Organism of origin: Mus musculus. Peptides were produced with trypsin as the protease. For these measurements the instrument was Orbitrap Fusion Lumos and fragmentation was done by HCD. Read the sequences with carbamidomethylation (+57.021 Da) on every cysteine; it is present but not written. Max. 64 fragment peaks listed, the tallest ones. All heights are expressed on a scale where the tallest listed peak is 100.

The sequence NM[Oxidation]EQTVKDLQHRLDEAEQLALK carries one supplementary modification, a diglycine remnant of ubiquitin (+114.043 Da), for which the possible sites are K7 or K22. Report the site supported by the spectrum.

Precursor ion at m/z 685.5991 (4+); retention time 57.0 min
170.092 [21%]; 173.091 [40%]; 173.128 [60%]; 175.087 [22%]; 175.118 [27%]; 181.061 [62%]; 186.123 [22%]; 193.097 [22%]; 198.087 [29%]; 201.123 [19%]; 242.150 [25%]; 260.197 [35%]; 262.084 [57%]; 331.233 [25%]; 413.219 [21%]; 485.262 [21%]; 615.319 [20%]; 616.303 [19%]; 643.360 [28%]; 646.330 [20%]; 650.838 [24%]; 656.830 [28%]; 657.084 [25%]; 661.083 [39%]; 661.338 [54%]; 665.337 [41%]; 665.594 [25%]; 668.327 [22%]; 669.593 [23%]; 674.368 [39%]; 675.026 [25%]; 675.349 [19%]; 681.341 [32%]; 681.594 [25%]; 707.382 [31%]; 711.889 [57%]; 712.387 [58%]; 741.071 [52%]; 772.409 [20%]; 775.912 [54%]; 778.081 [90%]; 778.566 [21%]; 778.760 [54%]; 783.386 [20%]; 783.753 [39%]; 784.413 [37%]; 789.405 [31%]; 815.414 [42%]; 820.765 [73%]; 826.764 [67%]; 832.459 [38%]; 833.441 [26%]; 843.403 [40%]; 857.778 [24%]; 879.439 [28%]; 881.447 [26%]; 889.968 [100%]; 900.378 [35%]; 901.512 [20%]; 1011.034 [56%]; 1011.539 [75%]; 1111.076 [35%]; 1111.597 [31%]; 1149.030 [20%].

It is on K7, making the peptide NM[Oxidation]EQTVK[GG]DLQHRLDEAEQLALK. The signal assigned to y12^2 at 711.889, y13^2 at 775.912 and y15^2 at 889.968 is compatible with K7 and not with K22.

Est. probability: 99%
Fragment ions: b2-64 at 198.09, y2 at 260.20, b2 at 262.08, y3 at 331.23, y11^2 at 643.36, y21^4 at 657.08, parent-64^4 at 669.59, y16^3 at 674.37, parent-17^4 at 681.34, parent-17^4 iso1 at 681.59, y17^3 at 707.38, y12^2 at 711.89, y12^2 iso1 at 712.39, y18^3 at 741.07, y13^2 at 775.91, y19^3 at 783.75, y20^3 at 826.76, y14^2 at 832.46, y15-17^2 at 881.45, y15^2 at 889.97, y8 at 901.51, y16^2 at 1011.03, y16^2 iso1 at 1011.54, y10-18 at 1111.60